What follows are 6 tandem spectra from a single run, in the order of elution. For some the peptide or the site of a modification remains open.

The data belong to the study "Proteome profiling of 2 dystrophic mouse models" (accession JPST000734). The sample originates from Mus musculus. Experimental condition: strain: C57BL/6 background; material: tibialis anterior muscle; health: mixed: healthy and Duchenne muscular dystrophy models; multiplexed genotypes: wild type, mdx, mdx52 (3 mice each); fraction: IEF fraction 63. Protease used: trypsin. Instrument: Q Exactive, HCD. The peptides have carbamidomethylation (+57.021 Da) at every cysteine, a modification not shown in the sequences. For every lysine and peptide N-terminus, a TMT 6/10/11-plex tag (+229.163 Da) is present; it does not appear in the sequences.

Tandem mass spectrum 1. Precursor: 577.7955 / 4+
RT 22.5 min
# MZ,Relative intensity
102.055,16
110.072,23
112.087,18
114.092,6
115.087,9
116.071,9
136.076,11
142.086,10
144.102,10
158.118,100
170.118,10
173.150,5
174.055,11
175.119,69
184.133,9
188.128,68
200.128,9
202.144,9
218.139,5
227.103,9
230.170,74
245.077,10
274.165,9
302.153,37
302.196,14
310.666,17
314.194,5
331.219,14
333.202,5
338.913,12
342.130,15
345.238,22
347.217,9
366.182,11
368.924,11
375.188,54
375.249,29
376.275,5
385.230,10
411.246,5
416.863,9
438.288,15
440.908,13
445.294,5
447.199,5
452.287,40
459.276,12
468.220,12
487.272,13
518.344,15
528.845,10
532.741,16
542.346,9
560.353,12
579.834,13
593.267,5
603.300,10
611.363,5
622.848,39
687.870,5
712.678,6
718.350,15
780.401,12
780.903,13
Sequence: TQSKPEDEADEW(+31.99)ARR
Est. probability: 90%
Formula: C91[13C]8H156N26[15N]2O35
Peaks accounted for: 230.170 [intact tag] | 175.119 [y1] | 375.188 [y5^2] | 452.287 [b4^2] | 622.848 [b7^2] | 302.153 [y4-NH3^2] | 112.087 [imm(R-NH3)] | 310.666 [y4^2] | 532.741 [y8^2] | 102.055 [imm(E)] | 342.130 [PED internal] | 331.219 [b1] | 780.903 [b10^2+i] | 459.276 [b2] | 468.220 [y7^2] | 780.401 [b10^2] | 366.182 [y5-H2O^2] | 603.300 [y4-NH3] | 385.230 [y3-NH3] | 542.346 [SKP internal] | 314.194 [y2-NH3]

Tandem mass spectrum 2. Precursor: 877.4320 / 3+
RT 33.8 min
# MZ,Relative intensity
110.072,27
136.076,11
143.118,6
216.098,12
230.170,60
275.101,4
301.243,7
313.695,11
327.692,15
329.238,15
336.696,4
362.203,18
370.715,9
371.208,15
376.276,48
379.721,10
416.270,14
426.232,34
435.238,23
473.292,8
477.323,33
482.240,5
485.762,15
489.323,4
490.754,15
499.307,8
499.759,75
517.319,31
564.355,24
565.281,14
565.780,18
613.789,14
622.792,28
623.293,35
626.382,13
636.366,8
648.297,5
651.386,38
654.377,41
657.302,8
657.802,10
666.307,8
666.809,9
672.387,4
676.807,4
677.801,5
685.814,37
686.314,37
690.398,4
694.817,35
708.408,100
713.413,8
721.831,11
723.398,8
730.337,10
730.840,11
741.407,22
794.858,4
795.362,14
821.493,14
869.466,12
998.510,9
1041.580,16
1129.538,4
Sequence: VSTHSQEMDSGAEYGIGSSTK as its M+1 isotope
Est. probability: 99%
Formula: C104[13C]8H179N27[15N]2O41S
Peaks accounted for: 708.408 [y5] | 499.759 [b7^2] | 230.170 [intact tag] | 376.276 [y1] | 654.377 [b4] | 651.386 [y4] | 686.314 [b11-H2O^2+i] | 685.814 [b11-H2O^2] | 694.817 [b11^2] | 623.293 [b9^2+i] | 426.232 [b6-H2O^2] | 477.323 [y2] | 517.319 [b3] | 622.792 [b9^2] | 110.072 [imm(H)] | 564.355 [y3] | 435.238 [b6^2] | 741.407 [b5] | 565.780 [b8^2+i] | 362.203 [b5-H2O^2] | 1041.580 [y8] | 371.208 [b5^2] | 329.238 [b1] | 490.754 [b7-H2O^2] | 327.692 [b4^2] | 416.270 [b2] | 795.362 [b13^2+i] | 565.281 [b8^2] | 613.789 [b9-H2O^2] | 821.493 [y6] | 626.382 [a4] | 216.098 [SQ internal] | 869.466 [b6] | 721.831 [b12-NH3^2] | 730.840 [b12^2+i] | 136.076 [imm(Y)] | 730.337 [b12^2] | 657.802 [b10-H2O^2+i] | 998.510 [b7] | 666.809 [b10^2+i] | 713.413 [a5] | 666.307 [b10^2] | 657.302 [b10-H2O^2] | 636.366 [b4-H2O] | 499.307 [b3-H2O] | 723.398 [b5-H2O] | 301.243 [a1] | 489.323 [a3] | 690.398 [y5-H2O] | 794.858 [b13^2]

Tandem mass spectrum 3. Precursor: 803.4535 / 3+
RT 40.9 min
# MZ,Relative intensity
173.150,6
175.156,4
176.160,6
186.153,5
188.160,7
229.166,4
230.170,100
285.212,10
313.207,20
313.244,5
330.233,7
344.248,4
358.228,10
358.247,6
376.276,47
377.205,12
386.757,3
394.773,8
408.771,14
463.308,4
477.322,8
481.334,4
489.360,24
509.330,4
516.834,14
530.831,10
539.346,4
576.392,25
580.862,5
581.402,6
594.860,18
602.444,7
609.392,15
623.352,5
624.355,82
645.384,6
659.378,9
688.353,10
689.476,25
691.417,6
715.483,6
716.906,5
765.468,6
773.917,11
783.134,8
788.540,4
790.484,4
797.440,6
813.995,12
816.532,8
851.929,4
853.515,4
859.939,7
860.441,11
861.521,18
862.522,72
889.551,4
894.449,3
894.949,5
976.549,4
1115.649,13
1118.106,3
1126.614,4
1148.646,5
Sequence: QKTPFQENDGDSLLK as its M+1 isotope
Est. probability: 99%
Formula: C98[13C]12H178N23[15N]3O33
Peaks accounted for: 230.170 [intact tag] | 862.522 [y6+i] | 376.276 [y1] | 689.476 [y4] | 489.360 [y2] | 594.860 [b6^2] | 861.521 [y6] | 408.771 [b3^2] | 773.917 [b9^2] | 860.441 [b11^2+i] | 530.831 [b5^2] | 358.228 [b1] | 659.378 [b7^2] | 816.532 [b3] | 859.939 [b11^2] | 330.233 [a1] | 602.444 [y3] | 358.247 [b2^2] | 715.483 [b2] | 797.440 [precursor-NH3^3] | 894.949 [b12-NH3^2] | 788.540 [a3] | 976.549 [y7] | 894.449 [b12-H2O^2]

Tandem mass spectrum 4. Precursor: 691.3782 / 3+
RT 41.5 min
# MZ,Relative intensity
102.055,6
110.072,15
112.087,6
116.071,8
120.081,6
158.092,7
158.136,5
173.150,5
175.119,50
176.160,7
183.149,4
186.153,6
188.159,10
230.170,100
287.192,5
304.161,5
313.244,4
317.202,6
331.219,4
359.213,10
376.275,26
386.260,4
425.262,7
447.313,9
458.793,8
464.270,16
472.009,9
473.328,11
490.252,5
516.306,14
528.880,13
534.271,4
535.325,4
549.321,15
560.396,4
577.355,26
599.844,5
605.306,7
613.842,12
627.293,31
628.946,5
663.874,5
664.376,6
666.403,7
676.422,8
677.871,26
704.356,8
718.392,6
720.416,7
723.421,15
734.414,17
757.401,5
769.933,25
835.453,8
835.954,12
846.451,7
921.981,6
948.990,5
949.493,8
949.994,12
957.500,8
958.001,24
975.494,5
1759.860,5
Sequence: GQD(-18.01)DLKEQLAMVER
Est. probability: 45%
Other candidates: GQDD(-18.01)LKEQLAMVER - 45%
Positional isomers that this scan does not fully resolve.
Peaks accounted for (best match): 230.170 [intact tag] | 175.119 [y1] | 627.293 [b4] | 677.871 [b8^2] | 769.933 [b10^2] | 734.414 [b9^2] | 549.321 [b6^2] | 723.421 [y10^2] | 613.842 [b7^2] | 835.954 [b11^2+i] | 835.453 [b11^2] | 158.092 [y1-NH3] | 846.451 [y7] | 605.306 [y5] | 112.087 [imm(R-NH3)] | 718.392 [y6] | 102.055 [imm(E)] | 975.494 [y8] | 304.161 [y2] | 287.192 [b1] | 534.271 [y4]

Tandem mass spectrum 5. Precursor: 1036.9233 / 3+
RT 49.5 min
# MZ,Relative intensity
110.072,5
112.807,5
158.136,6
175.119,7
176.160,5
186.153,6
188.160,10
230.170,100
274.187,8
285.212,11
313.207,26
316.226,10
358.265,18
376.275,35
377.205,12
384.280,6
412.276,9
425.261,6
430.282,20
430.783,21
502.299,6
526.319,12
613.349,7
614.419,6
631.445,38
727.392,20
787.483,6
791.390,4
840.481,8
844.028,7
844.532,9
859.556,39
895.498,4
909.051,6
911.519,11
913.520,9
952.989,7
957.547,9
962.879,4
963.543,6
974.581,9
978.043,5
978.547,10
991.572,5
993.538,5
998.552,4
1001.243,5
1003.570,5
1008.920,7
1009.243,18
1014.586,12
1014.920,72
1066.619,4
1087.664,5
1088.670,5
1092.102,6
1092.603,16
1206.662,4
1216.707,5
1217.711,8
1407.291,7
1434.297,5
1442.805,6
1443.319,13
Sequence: M(+15.99)VNSNLASVEELKEIDVEVRK as its M+3 isotope
Est. probability: 99%
Formula: C126[13C]12H236N31[15N]3O43S
Peaks accounted for: 230.170 [intact tag] | 1014.920 [precursor-CH4SO^3+i] | 859.556 [y5] | 631.445 [y3] | 376.275 [y1] | 430.783 [y5^2+i] | 430.282 [y5^2] | 727.392 [b5-CH4SO] | 358.265 [y1-H2O] | 526.319 [b3-CH4SO] | 1014.586 [precursor-CH4SO^3] | 377.205 [b1] | 911.519 [b7-CH4SO] | 316.226 [y3^2] | 412.276 [b2-CH4SO] | 974.581 [y6] | 844.532 [y10^2+i] | 957.547 [y6-NH3] | 840.481 [b6-CH4SO] | 1217.711 [y8+i] | 844.028 [y10^2] | 613.349 [b4-CH4SO] | 614.419 [y3-NH3] | 787.483 [y9^2] | 1216.707 [y8] | 1088.670 [y7+i] | 1087.664 [y7] | 791.390 [b5] | 998.552 [b8-CH4SO]

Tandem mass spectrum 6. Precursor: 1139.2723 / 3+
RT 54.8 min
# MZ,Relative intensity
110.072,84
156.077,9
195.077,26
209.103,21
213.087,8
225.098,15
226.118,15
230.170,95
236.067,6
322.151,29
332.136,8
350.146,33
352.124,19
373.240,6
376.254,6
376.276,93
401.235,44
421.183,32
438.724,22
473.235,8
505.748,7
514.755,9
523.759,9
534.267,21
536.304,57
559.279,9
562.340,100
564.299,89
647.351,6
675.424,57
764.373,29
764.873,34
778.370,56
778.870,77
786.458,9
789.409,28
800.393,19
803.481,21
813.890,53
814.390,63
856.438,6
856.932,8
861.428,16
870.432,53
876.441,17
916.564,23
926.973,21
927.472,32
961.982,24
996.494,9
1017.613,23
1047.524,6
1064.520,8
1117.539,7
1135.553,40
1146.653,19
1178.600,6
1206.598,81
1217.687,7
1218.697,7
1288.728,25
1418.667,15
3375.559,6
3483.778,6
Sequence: GNYPQSSTAAPDHALLSSVAAETLQLGEK as its M+2 isotope
Est. probability: 99%
Formula: C143[13C]8H243N37[15N]2O50
Peaks accounted for: 562.340 [y3] | 230.170 [intact tag] | 376.276 [y1] | 564.299 [b3] | 110.072 [imm(H)] | 1206.598 [b10] | 778.870 [b13^2+i] | 814.390 [b14^2+i] | 675.424 [y4] | 536.304 [a3] | 778.370 [b13^2] | 813.890 [b14^2] | 870.432 [b15^2] | 401.235 [b2] | 1135.553 [b9] | 350.146 [PDH internal] | 421.183 [APDH internal] | 927.472 [b16^2+i] | 789.409 [b5] | 1288.728 [y10] | 961.982 [b17-NH3^2] | 1017.613 [y7] | 916.564 [y6] | 803.481 [y5] | 209.103 [HA internal] | 926.973 [b16^2] | 534.267 [PDHAL internal] | 1146.653 [y8] | 876.441 [b6] | 861.428 [b15-H2O^2] | 226.118 [PQ internal] | 1418.667 [b12] | 786.458 [y5-NH3] | 213.087 [PD internal] | 1064.520 [b8] | 1218.697 [y9+i] | 1217.687 [y9] | 1117.539 [b9-H2O] | 373.240 [a2] | 647.351 [PDHALL internal] | 1178.600 [a10]